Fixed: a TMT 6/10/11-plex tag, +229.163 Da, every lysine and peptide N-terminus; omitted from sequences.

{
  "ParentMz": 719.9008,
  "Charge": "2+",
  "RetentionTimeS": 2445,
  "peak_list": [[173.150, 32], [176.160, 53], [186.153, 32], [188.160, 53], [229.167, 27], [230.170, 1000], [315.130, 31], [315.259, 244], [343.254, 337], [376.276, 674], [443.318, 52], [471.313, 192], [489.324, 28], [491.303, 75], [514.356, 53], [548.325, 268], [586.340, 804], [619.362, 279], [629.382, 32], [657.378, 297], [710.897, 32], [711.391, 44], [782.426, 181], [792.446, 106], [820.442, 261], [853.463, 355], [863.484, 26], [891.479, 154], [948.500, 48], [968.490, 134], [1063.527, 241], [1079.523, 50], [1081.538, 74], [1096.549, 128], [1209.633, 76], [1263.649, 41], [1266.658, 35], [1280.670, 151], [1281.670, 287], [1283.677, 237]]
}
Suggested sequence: LQDAYAGDK, probability 0.99
Calculated mass: 1437.7869 Da | Error: +0.1 ppm | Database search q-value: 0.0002 | Measured neutral mass: 1437.787 Da | Order taken from the database: none
Fragment ions:
cleaved tag 230.170
int. QDA 315.130
a1 315.259
b1 343.254
y1 376.276
a2 443.318
b2 471.313
y2 491.303
y3 548.325
b3 586.340
y4 619.362
a4 629.382
b4 657.378
precursor-H2O 2+ 710.897
precursor-NH3 2+ 711.391
y5 782.426
a5 792.446
b5 820.442
y6 853.463
a6 863.484
b6 891.479
b7 948.500
y7 968.490
b8 1063.527
y8-NH3 1079.523
y8 1096.549

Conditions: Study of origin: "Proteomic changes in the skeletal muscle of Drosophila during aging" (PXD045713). The sample was prepared from Drosophila melanogaster. Conditions of this sample: run type: fraction series; strain: w1118; material: thorax (skeletal muscle), male; mixed conditions: age 1 week and 8 weeks; fraction: 14. The sample was digested using trypsin. Fragment spectra were generated by HCD and measured on Orbitrap Fusion.